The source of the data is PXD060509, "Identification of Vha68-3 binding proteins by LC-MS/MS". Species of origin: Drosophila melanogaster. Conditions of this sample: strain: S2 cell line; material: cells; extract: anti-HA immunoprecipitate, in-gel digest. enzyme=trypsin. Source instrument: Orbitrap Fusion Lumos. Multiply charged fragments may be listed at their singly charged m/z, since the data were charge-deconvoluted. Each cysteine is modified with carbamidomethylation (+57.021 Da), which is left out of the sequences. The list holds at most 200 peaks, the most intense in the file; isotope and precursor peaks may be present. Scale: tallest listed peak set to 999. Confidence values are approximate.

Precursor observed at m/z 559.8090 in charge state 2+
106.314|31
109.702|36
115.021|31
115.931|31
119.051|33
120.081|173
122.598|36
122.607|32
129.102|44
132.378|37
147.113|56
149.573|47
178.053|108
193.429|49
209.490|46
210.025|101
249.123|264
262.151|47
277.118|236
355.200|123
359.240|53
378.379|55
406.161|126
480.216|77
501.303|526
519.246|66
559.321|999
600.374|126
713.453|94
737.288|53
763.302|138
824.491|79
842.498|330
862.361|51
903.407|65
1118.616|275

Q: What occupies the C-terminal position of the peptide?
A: Lysine, symbol K.

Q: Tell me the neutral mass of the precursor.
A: 1117.603 Da; that is (m/z − 1.00728) times 2.

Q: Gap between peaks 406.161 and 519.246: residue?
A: Spacing 113.085 -> leucine or isoleucine (L/I), residue mass 113.084.

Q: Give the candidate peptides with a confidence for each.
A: FEELVPEKK [confident, 99%]

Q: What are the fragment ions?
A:
| m/z | ion |
|---|---|
| 147.113 | y1 |
| 501.303 | y4 |
| 600.374 | y5 |
| 713.453 | y6 |
| 842.498 | y7 |
| 277.118 | b2 |
| 406.161 | b3 |
| 519.246 | b4 |
| 129.102 | y1-H2O |
| 824.491 | y7-H2O |
| 249.123 | a2 |
| 1118.616 | precursor |
| 355.200 | PEK internal |
| 120.081 | F immonium |

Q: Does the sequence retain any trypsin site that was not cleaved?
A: 1, located after K8.

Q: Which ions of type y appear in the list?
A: y1, y4, y5, y6 and y7.